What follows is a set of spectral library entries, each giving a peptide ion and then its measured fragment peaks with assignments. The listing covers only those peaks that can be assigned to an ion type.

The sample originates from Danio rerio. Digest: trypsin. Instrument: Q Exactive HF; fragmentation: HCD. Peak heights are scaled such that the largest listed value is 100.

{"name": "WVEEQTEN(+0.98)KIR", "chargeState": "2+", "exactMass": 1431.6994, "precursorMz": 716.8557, "peaks": [[158.092, 6, "y1-NH3+"], [159.091, 25, "immonium W"], [175.119, 32, "y1+"], [258.161, 95, "a2+"], [286.154, 26, "b2+"], [288.201, 10, "y2+"], [415.198, 10, "b3+"], [416.299, 41, "y3+"], [531.328, 26, "y4+"], [565.279, 17, "y9-H2O++"], [574.282, 17, "y9++"], [623.815, 11, "y10++"], [660.362, 14, "y5+"], [708.347, 24, "precursor-NH3++"], [761.416, 24, "y6+"], [889.477, 25, "y7+"], [1018.524, 34, "y8+"], [1129.551, 18, "y9-H2O+"], [1130.530, 11, "y9-NH3+"], [1147.559, 100, "y9+"], [1246.609, 12, "y10+"]]}
Estimated confidence: almost certain, 99%

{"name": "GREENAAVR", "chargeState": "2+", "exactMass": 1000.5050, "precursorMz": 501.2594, "peaks": [[112.088, 10, "immonium R-NH3"], [158.093, 16, "y1-NH3+"], [175.120, 100, "y1+"], [197.104, 31, "b2-NH3+"], [257.160, 18, "y2-NH3+"], [345.223, 9, "y3+"], [416.263, 12, "y4+"], [464.232, 14, "y8-NH3++"], [472.218, 10, "b4+"], [492.257, 22, "precursor-H2O++"], [492.753, 34, "precursor-NH3++"], [530.306, 26, "y5+"], [657.294, 20, "b6+"], [659.344, 23, "y6+"], [700.337, 14, "a7+"], [728.334, 51, "b7+"], [788.393, 52, "y7+"], [799.408, 30, "a8+"], [827.410, 41, "b8+"]]}
Estimated confidence: almost certain, 99%

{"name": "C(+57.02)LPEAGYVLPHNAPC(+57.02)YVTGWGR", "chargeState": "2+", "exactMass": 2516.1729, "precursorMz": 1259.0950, "peaks": [[175.119, 4, "y1+"], [227.104, 5, "int. PE"], [232.142, 6, "y2+"], [246.127, 15, "a2+"], [274.122, 8, "b2+"], [298.140, 14, "int. PEA"], [355.162, 4, "int. PEAG"], [475.239, 6, "y4+"], [500.220, 4, "b4+"], [518.226, 8, "int. PEAGY"], [571.256, 4, "b5+"], [576.291, 7, "y5+"], [617.294, 12, "int. PEAGYV"], [628.279, 3, "b6+"], [675.356, 4, "y6+"], [700.330, 4, "y12-H2O++"], [709.326, 4, "y12++"], [757.853, 8, "y13++"], [763.344, 3, "a7+"], [791.338, 10, "b7+"], [814.394, 4, "y14++"], [890.411, 16, "b8+"], [973.968, 4, "y17++"], [975.503, 4, "a9+"], [1003.496, 12, "b9+"], [1009.495, 5, "y18++"], [1095.504, 28, "y9+"], [1114.031, 2, "y20-NH3++"], [1122.544, 25, "y20++"], [1123.039, 38, "y20++ M+1"], [1166.543, 14, "y10+"], [1237.593, 5, "b11+"], [1250.587, 13, "precursor-NH3++"], [1280.589, 13, "y11+"], [1351.655, 5, "b12+"], [1417.641, 6, "y12+"], [1422.684, 8, "b13+"], [1497.665, 6, "y13-NH3+"], [1514.701, 100, "y13+"], [1627.787, 23, "y14+"], [1726.850, 9, "y15+"], [1946.933, 7, "y17+"]]}
Estimated confidence: almost certain, 99%